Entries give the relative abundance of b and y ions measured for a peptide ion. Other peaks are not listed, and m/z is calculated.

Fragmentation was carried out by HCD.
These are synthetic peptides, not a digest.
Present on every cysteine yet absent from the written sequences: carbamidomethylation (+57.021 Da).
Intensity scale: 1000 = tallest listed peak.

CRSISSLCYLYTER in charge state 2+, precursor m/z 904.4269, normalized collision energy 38
> 175.119 1000 y1
> 304.162 100 y2
> 317.139 240 b2
> 405.209 180 y3
> 568.273 220 y4
> 604.287 70 b5
> 681.357 80 y5
> 691.319 70 b6
> 804.403 230 b7
> 844.420 210 y6
> 964.434 380 b8
> 1004.451 280 y7
> 1117.535 70 y8
> 1127.497 280 b9
> 1204.567 330 y9
> 1240.581 220 b10
> 1291.599 590 y10
> 1403.645 70 b11
> 1404.683 160 y11
> 1491.715 280 y12

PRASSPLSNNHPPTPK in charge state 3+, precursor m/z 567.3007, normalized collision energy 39
> 147.113 320 y1
> 244.166 740 y2
> 250.135 30 b5^2
> 254.161 90 b2
> 270.163 30 y5^2
> 298.661 430 b6^2
> 345.213 60 y3
> 355.203 50 b7^2
> 398.719 50 b8^2
> 412.230 80 b4
> 442.266 80 y4
> 499.262 870 b5
> 512.762 60 b10^2
> 539.319 1000 y5
> 581.292 170 b11^2
> 601.320 20 y11^2
> 629.818 90 b12^2
> 676.378 50 y6
> 678.344 30 b13^2
> 709.399 180 b7
> 728.868 60 b14^2
> 796.431 60 b8
> 904.464 30 y8
> 910.474 140 b9
> 991.496 100 y9
> 1024.517 360 b10
> 1104.580 20 y10
> 1161.576 240 b11

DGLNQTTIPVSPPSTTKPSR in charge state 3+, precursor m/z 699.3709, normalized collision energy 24
> 286.140 60 b3
> 359.204 20 y3
> 400.183 60 b4
> 485.769 250 y9^2
> 528.241 60 b5
> 529.285 130 y10^2
> 578.820 10 y11^2
> 627.346 1000 y12^2
> 629.289 40 b6
> 683.888 170 y13^2
> 730.337 20 b7
> 734.412 160 y14^2
> 784.936 260 y15^2
> 843.421 40 b8
> 848.965 90 y16^2
> 873.479 50 y8
> 905.987 80 y17^2
> 970.532 70 y9
> 1057.564 40 y10
> 1253.685 50 y12

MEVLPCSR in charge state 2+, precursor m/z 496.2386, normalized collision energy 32
> 175.119 50 y1
> 260.121 110 y4^2
> 261.090 760 b2
> 262.151 30 y2
> 316.663 20 y5^2
> 360.159 300 b3
> 422.182 30 y3
> 519.234 1000 y4
> 632.318 400 y5
> 731.387 660 y6
> 860.429 210 y7

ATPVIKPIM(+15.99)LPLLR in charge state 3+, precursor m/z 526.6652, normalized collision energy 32
> 173.092 369 b2
> 175.119 79 y1
> 249.674 211 y4^2
> 288.203 26 y2
> 401.287 53 y3
> 484.802 579 y8^2
> 498.340 1000 y4
> 548.849 500 y9^2
> 605.391 763 y10^2
> 611.424 263 y5
> 654.925 500 y11^2
> 703.452 922 y12^2
> 758.459 132 y6
> 871.543 26 y7
> 968.596 843 y8
> 1096.691 79 y9
> 1209.775 26 y10

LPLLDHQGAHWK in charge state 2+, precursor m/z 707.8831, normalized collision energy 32
> 147.113 210 y1
> 211.144 870 b2
> 324.228 480 b3
> 333.192 560 y2
> 432.217 100 y7^2
> 437.312 90 b4
> 470.251 220 y3
> 489.731 40 y8^2
> 541.288 80 y4
> 541.791 230 b10^2
> 546.273 250 y9^2
> 552.339 130 b5
> 598.310 260 y5
> 602.815 160 y10^2
> 634.830 90 b11^2
> 651.341 1000 y11^2
> 726.368 160 y6
> 817.457 70 b7
> 863.427 480 y7
> 874.478 40 b8
> 945.515 180 b9
> 978.454 450 y8
> 1082.574 220 b10
> 1091.538 330 y9
> 1204.622 270 y10
> 1268.653 20 b11
> 1301.675 60 y11

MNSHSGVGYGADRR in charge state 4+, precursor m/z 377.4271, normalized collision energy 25
> 166.114 300 y2^2
> 175.119 60 y1
> 235.594 20 b4^2
> 246.091 20 b2
> 287.656 70 y5^2
> 331.220 100 y2
> 369.188 70 y6^2
> 392.195 580 y11^3
> 397.699 510 y7^2
> 421.206 370 y12^3
> 446.247 60 y3
> 447.233 110 y8^2
> 459.220 1000 y13^3
> 475.744 400 y9^2
> 519.260 990 y10^2
> 574.306 20 y5
> 587.789 250 y11^2
> 614.235 20 b6
> 631.305 50 y12^2